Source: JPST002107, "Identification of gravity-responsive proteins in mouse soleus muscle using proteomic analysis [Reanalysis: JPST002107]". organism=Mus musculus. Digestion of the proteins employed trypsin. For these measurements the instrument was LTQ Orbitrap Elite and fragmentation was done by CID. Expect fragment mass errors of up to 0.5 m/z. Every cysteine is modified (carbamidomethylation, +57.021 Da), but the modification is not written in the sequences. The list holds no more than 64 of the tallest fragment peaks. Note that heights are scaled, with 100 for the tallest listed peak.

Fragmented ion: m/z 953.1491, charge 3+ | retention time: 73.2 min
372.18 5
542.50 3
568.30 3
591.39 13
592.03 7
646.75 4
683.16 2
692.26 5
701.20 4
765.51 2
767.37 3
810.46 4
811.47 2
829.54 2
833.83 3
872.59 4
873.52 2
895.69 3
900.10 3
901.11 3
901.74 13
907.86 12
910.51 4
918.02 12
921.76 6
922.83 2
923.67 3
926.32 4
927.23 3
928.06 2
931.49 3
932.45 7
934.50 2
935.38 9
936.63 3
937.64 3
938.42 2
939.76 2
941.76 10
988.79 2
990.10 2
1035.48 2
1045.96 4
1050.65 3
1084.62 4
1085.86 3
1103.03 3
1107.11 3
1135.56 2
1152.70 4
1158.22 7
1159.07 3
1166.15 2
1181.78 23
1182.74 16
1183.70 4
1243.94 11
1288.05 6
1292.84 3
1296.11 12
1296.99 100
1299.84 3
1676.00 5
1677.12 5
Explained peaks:
| m/z | ion |
|---|---|
| 372.18 | y3+ +PQK |
| 542.50 | y5+ +GL |
| 872.59 | y8+ +SKD |
| 1084.62 | y10+ +PD |
| 1181.78 | y11+ +P |
| 591.39 | y11++ |
| 988.79 | y18++ |
| 1166.15 | y21++ +QLN |
| 1296.11 | y23++ +PY |
| 1152.70 | b10+ |
| 1299.84 | b11+ +F |
| 701.20 | b12++ +T |
| 1676.00 | b14+ +FQ |
| 1158.22 | b20++ |
| 934.50 | b8-H2O+ |
| 1135.56 | b10-NH3+ |
| 935.38 | b16++ or b8-NH3+ |
| 873.52 | y8+ 13C |
| 1182.74 | y11+ 13C |
| 1677.12 | b14+ 13C |
Candidate sequences: {"HQPYQLNASLFTFQPPDSKDGLPQK as its M+1 isotope": "85%"}
Cleavages seen: 11 of 24; From protein: Synaptopodin-2 (Synpo2, Q91YE8); Location: 960-984; Protein's organism: Mus musculus